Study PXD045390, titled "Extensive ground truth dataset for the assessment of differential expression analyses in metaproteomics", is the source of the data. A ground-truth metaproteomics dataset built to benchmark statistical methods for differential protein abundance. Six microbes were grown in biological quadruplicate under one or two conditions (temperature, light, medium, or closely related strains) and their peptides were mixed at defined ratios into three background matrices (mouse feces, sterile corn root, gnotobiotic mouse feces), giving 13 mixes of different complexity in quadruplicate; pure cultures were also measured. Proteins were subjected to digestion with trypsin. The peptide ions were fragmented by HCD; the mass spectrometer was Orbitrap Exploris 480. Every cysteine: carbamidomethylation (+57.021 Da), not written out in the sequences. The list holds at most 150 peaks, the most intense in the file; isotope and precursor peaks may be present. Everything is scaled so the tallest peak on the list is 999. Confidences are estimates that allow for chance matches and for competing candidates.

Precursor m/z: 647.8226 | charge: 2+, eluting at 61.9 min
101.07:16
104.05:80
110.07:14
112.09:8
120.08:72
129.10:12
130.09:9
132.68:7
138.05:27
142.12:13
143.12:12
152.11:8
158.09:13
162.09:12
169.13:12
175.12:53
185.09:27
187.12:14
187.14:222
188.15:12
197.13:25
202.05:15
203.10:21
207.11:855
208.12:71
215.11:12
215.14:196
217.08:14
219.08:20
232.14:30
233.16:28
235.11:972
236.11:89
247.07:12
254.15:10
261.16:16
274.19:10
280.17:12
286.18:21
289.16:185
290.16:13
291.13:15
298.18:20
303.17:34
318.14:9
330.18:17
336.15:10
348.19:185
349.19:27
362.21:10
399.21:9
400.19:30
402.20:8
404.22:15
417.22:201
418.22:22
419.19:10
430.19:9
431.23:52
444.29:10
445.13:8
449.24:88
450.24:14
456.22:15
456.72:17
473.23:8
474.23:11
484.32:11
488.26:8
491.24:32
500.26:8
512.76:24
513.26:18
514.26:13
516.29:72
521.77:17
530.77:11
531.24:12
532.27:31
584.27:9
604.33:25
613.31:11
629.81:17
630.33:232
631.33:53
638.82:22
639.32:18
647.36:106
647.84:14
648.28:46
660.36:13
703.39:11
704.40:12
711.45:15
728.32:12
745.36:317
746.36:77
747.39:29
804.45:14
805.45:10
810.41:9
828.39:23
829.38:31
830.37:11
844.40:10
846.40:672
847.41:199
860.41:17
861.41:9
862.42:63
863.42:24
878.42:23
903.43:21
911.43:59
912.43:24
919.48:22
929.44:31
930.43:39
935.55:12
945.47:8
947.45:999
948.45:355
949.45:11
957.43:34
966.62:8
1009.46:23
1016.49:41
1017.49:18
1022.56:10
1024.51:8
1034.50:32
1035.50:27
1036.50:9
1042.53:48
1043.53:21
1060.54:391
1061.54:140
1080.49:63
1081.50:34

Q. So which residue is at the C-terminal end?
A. Arginine, symbol R.

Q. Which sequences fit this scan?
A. SFLTTDNVQGGR
Est. probability: 0.99

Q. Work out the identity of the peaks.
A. 947.45 = y9, 235.11 = b2, 207.11 = a2, 846.40 = y8, 1060.54 = y10, 948.45 = y9 M+1, 745.36 = y7, 630.33 = y6, 187.14 = int(LT-CO), 417.22 = y4, 847.41 = y8 M+1, 215.14 = int(LT), 348.19 = b3, 289.16 = y3, 1061.54 = y10 M+1, 236.11 = b2 M+1, 449.24 = b4, 746.36 = y7 M+1, 120.08 = imm. F, 516.29 = y5, 208.12 = a2 M+1, 631.33 = y6 M+1, 175.12 = y1, 431.23 = b4-H2O, 1042.53 = y10-H2O, 930.43 = y9-NH3, 929.44 = y9-H2O, 532.27 = b5-H2O, 829.38 = y8-NH3, 232.14 = y2, 400.19 = y4-NH3, 233.16 = int(FL-CO), 349.19 = b3 M+1, 185.09 = int(TT-H2O), 197.13 = int(LT-H2O), 828.39 = y8-H2O, 878.42 = b8, 418.22 = y4 M+1, 638.82 = p-H2O++, 203.10 = int(TT), 1043.53 = y10-H2O M+1, 639.32 = p-H2O++ M+1, 860.41 = b8-H2O, 521.77 = y10-H2O++, 330.18 = b3-H2O, 101.07 = imm. Q, 261.16 = int(FL), 450.24 = b4 M+1, 217.08 = int(TD), 158.09 = y1-NH3, 290.16 = y3 M+1, 728.32 = y7-NH3, 215.11 = y2-NH3, 188.15 = int(LT-CO) M+1, 530.77 = y10++, 474.23 = y9++, 949.45 = y9 M+2, 362.21 = int(FLT), 861.41 = b8-H2O M+1, 430.19 = int(TDNV), 399.21 = y4-H2O, 112.09 = imm. R-NH3
Further peaks fit a co-eluting peptide: GAMDDTVIGEGTK (2+, m/z 647.30): 491.24 = y5, 604.33 = y6, 804.45 = y8, 919.48 = y9, 1034.50 = y10